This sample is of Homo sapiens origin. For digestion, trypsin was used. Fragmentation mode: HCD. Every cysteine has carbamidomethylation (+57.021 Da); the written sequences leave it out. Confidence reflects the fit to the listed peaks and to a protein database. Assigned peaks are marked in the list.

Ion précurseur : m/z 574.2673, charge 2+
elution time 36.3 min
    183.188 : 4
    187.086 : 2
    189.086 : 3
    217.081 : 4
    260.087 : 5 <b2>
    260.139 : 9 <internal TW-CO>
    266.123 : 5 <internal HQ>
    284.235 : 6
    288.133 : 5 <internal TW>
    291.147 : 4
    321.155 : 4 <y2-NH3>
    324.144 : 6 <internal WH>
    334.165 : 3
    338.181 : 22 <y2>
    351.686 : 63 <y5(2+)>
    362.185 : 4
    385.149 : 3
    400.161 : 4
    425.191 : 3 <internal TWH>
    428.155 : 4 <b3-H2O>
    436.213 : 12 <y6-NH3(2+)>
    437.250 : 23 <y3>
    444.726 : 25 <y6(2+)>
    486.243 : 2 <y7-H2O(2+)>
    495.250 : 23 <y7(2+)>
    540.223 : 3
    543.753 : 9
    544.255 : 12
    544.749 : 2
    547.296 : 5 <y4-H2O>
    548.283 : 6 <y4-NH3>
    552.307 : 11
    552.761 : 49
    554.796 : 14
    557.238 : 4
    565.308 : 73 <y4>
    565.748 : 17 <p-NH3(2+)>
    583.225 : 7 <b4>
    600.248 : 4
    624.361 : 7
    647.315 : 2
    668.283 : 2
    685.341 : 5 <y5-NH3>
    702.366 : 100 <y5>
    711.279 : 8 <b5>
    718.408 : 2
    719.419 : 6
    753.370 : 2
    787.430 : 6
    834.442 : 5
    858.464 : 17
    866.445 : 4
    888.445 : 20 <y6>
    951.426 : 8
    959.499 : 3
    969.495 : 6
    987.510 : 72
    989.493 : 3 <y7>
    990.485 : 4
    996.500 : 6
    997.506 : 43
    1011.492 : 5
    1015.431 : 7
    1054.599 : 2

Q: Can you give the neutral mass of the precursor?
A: Mass (neutral) 1146.520 Da, computed as (m/z − 1.00728) × 2.

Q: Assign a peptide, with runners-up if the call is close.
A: [Carbamyl]-DTWHQVYR
Match probability: 0.99

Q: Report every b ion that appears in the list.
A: b2, b4 and b5.

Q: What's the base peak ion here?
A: m/z 702.366 is due to y5, that is, the last 5 residues (HQVYR), charge 1+.

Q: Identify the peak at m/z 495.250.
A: Identity of m/z 495.250: y7(2+) - the last 7 residues (TWHQVYR), charge 2+.